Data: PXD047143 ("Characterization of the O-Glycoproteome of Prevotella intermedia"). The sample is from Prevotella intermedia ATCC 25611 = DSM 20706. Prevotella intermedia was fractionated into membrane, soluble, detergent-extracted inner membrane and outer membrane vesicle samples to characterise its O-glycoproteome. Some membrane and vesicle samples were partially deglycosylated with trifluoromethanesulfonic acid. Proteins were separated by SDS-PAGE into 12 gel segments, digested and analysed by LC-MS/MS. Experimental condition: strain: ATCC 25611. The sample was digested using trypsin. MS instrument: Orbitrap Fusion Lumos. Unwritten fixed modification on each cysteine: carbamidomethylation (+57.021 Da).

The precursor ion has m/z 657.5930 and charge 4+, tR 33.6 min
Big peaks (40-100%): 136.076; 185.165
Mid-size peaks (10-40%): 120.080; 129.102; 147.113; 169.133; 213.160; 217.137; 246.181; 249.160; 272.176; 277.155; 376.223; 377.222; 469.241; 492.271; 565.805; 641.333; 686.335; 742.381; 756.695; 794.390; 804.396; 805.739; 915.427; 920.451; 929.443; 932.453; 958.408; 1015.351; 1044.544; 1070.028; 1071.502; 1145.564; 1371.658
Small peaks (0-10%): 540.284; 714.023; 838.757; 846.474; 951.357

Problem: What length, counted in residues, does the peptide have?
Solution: Number of residues: 22.

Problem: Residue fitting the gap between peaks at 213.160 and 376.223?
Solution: Gap: 163.063 | Match: tyrosine (Y) | Residue mass: 163.063

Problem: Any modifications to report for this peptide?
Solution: No modification to report.

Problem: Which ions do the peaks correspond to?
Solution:
- y1 +K, 147.113
- y2 +V, 246.181
- y3 +M, 377.222
- y4 +Y, 540.284
- y5 +T, 641.333
- y6 +Y, 804.396
- y7 +Q, 932.453
- y9 +NV, 1145.564
- y11 +PE, 1371.658
- y11^2, 686.335
- y15^2, 920.451
- y18^2 +NGK, 1070.028
- y20^3 +YL, 805.739
- y21^3 +V, 838.757
- b2 +IV, 213.160
- b3 +Y, 376.223
- b18^2, 1044.544
- y1-H2O, 129.102
- y7-NH3, 915.427
- a2, 185.165
- internal YL-CO, 249.160
- internal YL, 277.155
- internal PNKE, 469.241
- immonium Y, 136.076

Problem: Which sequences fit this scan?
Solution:
  IVYLNGKPNKEPENVQYTYMVK (confident, 99%)